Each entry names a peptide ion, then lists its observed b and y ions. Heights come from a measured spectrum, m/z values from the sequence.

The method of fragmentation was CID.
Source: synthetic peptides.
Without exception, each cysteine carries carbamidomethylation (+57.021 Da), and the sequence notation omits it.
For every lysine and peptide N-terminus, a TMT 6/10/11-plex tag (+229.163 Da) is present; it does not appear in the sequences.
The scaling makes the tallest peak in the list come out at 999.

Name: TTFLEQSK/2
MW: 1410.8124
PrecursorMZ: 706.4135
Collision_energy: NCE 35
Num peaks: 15
331.2179 370 b1+
360.7081 20 y4++
376.2757 410 y1+
432.2656 320 b2+
463.3078 619 y2+
490.7843 10 y6++
579.3340 649 b3+
591.3663 999 y3+
720.4089 769 y4+
821.4606 979 b5+
833.4930 739 y5+
949.5192 480 b6+
980.5614 589 y6+
1036.5513 260 b7+
1081.6091 779 y7+

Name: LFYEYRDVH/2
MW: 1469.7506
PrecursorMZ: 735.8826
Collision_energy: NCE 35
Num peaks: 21
255.1452 30 y2+
343.2543 170 b1+
345.1719 140 y5++
370.1721 30 y3+
490.3227 170 b2+
491.2249 40 y7++
526.2732 30 y4+
551.3002 110 b6++
564.7591 20 y8++
608.8137 999 b7++
653.3860 160 b3+
658.3478 609 b8++
689.3365 599 y5+
782.4286 779 b4+
818.3792 60 y6+
945.4919 70 b5+
981.4424 150 y7+
1101.5930 40 b6+
1128.5109 310 y8+
1216.6200 130 b7+
1315.6884 280 b8+

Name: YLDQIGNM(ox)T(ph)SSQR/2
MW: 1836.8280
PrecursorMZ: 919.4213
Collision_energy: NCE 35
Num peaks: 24
390.2096 70 y3+
393.2336 110 b1+
477.2416 430 y4+
488.6813 70 y8++
506.3176 120 b2+
545.2234 30 y9++
609.2526 20 y10++
621.3445 999 b3+
658.2556 70 y5+
666.7661 60 y11++
723.3082 30 y12++
749.4031 210 b4+
805.2910 70 y6+
862.4872 509 b5+
919.3339 20 y7+
976.3554 170 y8+
1033.5516 70 b7+
1089.4395 30 y9+
1180.5870 20 b8+
1217.4980 60 y10+
1332.5250 80 y11+
1361.6010 10 b9+
1445.6090 40 y12+
1663.7236 20 b12+

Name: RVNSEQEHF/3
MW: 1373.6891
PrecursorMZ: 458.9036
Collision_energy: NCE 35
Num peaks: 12
166.0863 40 y1+
303.1452 50 y2+
343.7110 20 b4++
386.2713 10 b1+
388.6641 130 y6++
408.2323 70 b5++
432.1878 20 y3+
472.2616 100 b6++
536.7828 999 b7++
560.2463 10 y4+
605.3123 250 b8++
1072.5585 10 b7+

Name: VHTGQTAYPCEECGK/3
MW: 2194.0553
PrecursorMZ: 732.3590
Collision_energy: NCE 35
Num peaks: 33
312.6870 10 b4++
329.2386 10 b1+
376.2757 20 y1+
376.7163 90 b5++
427.2401 110 b6++
433.2972 130 y2+
462.7587 519 b7++
466.2975 50 b2+
506.2255 20 y6++
544.2903 709 b8++
554.7519 999 y7++
567.3452 20 b3+
592.8167 20 b9++
593.3278 210 y3+
624.3667 30 b4+
636.2835 320 y8++
671.8021 10 y9++
672.8320 40 b10++
722.3704 90 y4+
737.3533 20 b11++
752.4252 40 b5+
801.8746 200 b12++
851.4130 110 y5+
853.4730 30 b6+
865.3898 10 y13++
881.8900 140 b13++
910.4007 30 b14++
924.5101 160 b7+
1011.4437 50 y6+
1087.5734 609 b8+
1108.4965 739 y7+
1271.5598 60 y8+
1342.5969 10 y9+

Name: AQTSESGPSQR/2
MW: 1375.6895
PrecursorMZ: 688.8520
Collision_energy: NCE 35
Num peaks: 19
301.2073 230 b1+
303.1775 20 y2+
390.2096 20 y3+
429.2659 220 b2+
487.2623 120 y4+
530.3136 180 b3+
544.2838 160 y5+
617.3456 180 b4+
631.3158 999 y6+
746.3882 939 b5+
760.3584 80 y7+
833.4202 310 b6+
847.3904 180 y8+
890.4417 430 b7+
948.4381 300 y9+
987.4944 10 b8+
1074.5265 160 b9+
1076.4967 270 y10+
1202.5851 200 b10+

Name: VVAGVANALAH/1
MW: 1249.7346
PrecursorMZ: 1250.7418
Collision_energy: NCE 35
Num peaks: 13
428.3070 50 b2+
499.3441 70 b3+
556.3656 110 b4+
596.3151 20 y6+
655.4340 220 b5+
726.4711 190 b6+
752.4050 30 y8+
823.4421 50 y9+
840.5141 290 b7+
911.5512 619 b8+
922.5105 50 y10+
1024.6353 799 b9+
1095.6724 999 b10+

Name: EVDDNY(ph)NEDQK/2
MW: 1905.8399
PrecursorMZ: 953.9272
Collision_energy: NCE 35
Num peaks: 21
359.2128 220 b1+
376.2757 130 y1+
458.2812 190 b2+
504.3343 999 y2+
573.3082 799 b3+
619.3613 160 y3+
688.3351 969 b4+
748.4039 80 y4+
774.8245 10 y10++
802.3781 110 b5+
862.4468 110 y5+
1045.4077 90 b6+
1105.4764 90 y6+
1159.4506 70 b7+
1219.5194 689 y7+
1288.4932 150 b8+
1334.5463 569 y8+
1403.5201 939 b9+
1449.5732 190 y9+
1531.5787 110 b10+
1548.6417 130 y10+

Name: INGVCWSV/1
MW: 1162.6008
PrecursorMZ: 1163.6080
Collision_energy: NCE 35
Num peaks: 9
343.2543 30 b1+
457.2972 140 b2+
514.3187 190 b3+
551.2283 10 y4+
613.3871 509 b4+
773.4177 579 b5+
821.3610 30 y7+
959.4970 999 b6+
1046.5291 839 b7+

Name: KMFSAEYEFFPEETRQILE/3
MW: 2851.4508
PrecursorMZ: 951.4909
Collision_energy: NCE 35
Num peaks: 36
433.2721 30 b3++
476.7881 40 b4++
512.3067 50 b5++
557.7906 60 y9++
576.8280 350 b6++
587.4281 20 b1+
631.3248 30 y10++
658.3882 330 y5+
718.4686 30 b2+
722.8810 829 b8++
759.4359 130 y6+
796.4152 829 b9++
865.5370 849 b3+
869.9494 549 b10++
888.4785 90 y7+
915.4332 10 y14++
918.4758 30 b11++
982.9971 50 b12++
1017.5211 60 y8+
1023.6061 20 b5+
1047.5183 100 b13++
1098.0422 40 b14++
1114.5739 999 y9+
1152.6487 70 b6+
1176.0928 40 b15++
1240.1221 90 b16++
1261.6423 240 y10+
1296.6641 240 b17++
1315.7120 30 b7+
1353.2061 40 b18++
1408.7107 120 y11+
1444.7546 60 b8+
1537.7533 40 y12+
1591.8231 50 b9+
1700.8167 30 y13+
1738.8915 60 b10+

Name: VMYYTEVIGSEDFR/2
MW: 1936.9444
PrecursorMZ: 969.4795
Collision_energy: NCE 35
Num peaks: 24
322.1874 999 y2+
329.2386 261 b1+
437.2143 29 y3+
460.2791 203 b2+
623.3424 550 b3+
653.2889 29 y5+
710.3104 362 y6+
786.4058 174 b4+
805.3638 58 y13++
823.3945 72 y7+
887.4534 232 b5+
922.4629 290 y8+
1016.4960 348 b6+
1051.5055 145 y9+
1115.5645 434 b7+
1152.5531 333 y10+
1228.6486 290 b8+
1285.6699 130 b9+
1315.6165 159 y11+
1372.7020 87 b10+
1478.6798 304 y12+
1501.7446 145 b11+
1609.7203 246 y13+
1616.7715 492 b12+

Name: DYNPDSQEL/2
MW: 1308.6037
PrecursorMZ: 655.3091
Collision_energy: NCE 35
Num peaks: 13
261.1445 20 y2+
345.1971 220 b1+
389.2031 20 y3+
476.2351 30 y4+
508.2605 30 b2+
591.2620 30 y5+
622.3034 999 b3+
688.3148 110 y6+
802.3577 30 y7+
834.3831 50 b5+
921.4152 70 b6+
965.4211 90 y8+
1049.4738 100 b7+

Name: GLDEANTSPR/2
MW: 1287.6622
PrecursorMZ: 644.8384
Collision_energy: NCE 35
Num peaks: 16
272.1717 40 y2+
287.1917 60 b1+
359.2037 50 y3+
400.2757 90 b2+
460.2514 50 y4+
501.7462 20 y9++
515.3027 999 b3+
574.2944 50 y5+
715.3824 60 b5+
774.3741 749 y7+
829.4253 130 b6+
889.4010 160 y8+
930.4730 90 b7+
1002.4850 40 y9+
1017.5050 160 b8+
1114.5577 50 b9+